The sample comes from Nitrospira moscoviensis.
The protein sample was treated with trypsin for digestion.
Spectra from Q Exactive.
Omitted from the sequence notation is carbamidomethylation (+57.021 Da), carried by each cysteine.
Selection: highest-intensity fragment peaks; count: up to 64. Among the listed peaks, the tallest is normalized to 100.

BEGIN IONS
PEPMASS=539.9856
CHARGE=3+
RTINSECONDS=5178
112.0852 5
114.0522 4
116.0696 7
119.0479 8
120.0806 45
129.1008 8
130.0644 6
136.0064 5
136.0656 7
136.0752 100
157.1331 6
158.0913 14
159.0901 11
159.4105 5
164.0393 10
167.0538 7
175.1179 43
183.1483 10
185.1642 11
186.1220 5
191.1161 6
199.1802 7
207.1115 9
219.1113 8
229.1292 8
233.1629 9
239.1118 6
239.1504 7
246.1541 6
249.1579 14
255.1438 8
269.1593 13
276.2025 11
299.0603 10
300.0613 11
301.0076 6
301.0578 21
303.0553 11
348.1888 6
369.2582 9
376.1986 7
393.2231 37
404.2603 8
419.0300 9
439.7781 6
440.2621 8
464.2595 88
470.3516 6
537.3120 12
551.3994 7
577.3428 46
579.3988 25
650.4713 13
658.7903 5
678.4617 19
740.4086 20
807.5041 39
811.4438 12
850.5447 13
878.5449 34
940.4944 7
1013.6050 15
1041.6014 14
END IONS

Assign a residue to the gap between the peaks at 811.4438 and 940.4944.
With a residue mass of 129.0426, glutamate (E) matches the gap of 129.0506.

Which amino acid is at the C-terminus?
R, arginine.

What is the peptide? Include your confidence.
LVRPLVEAYLAFAR
Est. probability: 99%

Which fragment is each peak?
immonium Y 136.0752; y4 464.2595; y5 577.3428; immonium F 120.0806; y1 175.1179; b7 807.5041; y3 393.2231; b8 878.5449; b5 579.3988; y6 740.4086; b6 678.4617; a9 1013.6050; y1-NH3 158.0913; b9 1041.6014; a8 850.5447; a6 650.4713; y7 811.4438; a2 185.1642; b3 369.2582; b7(2+) 404.2603; y2-NH3 229.1292; int. AF 219.1113; a5 551.3994; y8 940.4944; y3-NH3 376.1986; y2 246.1541; int. AF-CO 191.1161; b8(2+) 439.7781; int. AYL 348.1888; immonium R-NH3 112.0852

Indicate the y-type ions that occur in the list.
y1, y2, y3, y4, y5, y6, y7 and y8.